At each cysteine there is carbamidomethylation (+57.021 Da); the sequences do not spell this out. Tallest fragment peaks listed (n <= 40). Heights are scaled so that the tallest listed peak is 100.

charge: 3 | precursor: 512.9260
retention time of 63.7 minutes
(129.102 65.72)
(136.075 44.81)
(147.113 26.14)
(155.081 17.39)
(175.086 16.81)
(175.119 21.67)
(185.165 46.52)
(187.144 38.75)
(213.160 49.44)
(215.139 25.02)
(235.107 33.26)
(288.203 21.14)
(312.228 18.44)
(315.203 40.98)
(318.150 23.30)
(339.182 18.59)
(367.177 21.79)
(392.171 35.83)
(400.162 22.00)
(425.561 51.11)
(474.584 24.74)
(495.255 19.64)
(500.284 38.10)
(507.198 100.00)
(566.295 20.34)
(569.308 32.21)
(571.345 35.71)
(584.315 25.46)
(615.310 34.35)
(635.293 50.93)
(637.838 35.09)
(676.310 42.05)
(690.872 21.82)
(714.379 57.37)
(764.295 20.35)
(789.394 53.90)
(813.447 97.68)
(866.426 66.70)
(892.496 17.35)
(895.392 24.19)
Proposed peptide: N[+0.9840]FHYLLIKDGCR
Estimated confidence: 98%
Close rivals: none in contention
Mods: deamidation on N1
Elemental formula: C69H105N19O19S
Theoretical neutral mass: 1535.7555 Da
Precursor mass error: +0.4 ppm
Explained intensity: 39%
Bonds covered: 9 of 11
Neutral mass: 1535.756 Da
Ions assigned: 507.198: y4 | 789.394: b6 | 425.561: y10(3+) | 635.293: y5 | 136.075: Y immonium | 676.310: b5 | 392.171: y3 | 637.838: y10(2+) | 235.107: a2 | 569.308: y9(2+) | 474.584: y11(3+) | 318.150: y5(2+) | 400.162: b3 | 175.119: y1

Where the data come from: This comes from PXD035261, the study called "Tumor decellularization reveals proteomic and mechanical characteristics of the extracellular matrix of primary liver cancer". The sample was obtained from Homo sapiens. The enzyme used for digestion was trypsin. Run on Orbitrap Fusion Lumos, fragmented with HCD.